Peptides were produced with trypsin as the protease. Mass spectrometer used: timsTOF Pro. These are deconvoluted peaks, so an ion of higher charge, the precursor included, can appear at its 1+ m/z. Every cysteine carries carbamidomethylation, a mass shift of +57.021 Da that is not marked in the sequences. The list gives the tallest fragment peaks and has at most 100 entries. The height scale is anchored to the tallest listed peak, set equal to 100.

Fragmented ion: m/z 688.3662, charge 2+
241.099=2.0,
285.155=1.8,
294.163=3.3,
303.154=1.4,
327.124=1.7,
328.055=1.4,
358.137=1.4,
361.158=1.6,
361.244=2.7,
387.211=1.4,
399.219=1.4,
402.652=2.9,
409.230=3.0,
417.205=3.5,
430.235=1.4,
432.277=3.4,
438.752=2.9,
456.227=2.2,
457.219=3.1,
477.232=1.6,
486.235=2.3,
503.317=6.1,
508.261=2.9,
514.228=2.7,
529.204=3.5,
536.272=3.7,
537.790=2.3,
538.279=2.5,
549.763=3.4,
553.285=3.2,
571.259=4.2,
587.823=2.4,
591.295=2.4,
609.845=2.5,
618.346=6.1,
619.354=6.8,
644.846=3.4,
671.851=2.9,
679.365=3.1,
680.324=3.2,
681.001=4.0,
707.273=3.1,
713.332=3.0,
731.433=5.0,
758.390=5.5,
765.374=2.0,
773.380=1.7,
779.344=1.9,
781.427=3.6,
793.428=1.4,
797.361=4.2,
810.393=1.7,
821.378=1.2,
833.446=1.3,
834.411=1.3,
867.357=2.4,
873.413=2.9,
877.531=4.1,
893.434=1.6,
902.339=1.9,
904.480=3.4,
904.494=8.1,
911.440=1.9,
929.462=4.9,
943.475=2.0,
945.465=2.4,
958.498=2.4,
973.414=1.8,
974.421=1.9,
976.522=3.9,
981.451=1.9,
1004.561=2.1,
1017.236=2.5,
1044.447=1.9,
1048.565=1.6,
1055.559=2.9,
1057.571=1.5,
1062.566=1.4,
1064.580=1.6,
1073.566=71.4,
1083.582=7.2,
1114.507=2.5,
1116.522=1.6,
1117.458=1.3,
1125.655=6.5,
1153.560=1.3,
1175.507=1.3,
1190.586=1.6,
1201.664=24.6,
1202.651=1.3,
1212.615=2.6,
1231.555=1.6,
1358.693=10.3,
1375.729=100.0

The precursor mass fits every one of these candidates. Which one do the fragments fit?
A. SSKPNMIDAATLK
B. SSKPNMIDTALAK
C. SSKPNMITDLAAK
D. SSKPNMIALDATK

It's A: SSKPNMIDAATLK.

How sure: near certain, 99%
Matched peaks:
ion	m/z
y3	361.244
y4	432.277
y5	503.317
y6	618.346
y7	731.433
y9	976.522
y10	1073.566
y11	1201.664
y12(2+)	644.846
b7	758.390
b8	873.413
b11	1116.522
y9-18	958.498
y10-18	1055.559
b3-18	285.155
b11-18(2+)	549.763
b12-17	1212.615
prec-18(2+)	679.365
prec	1375.729
int PNMI	456.227
int PNMID	571.259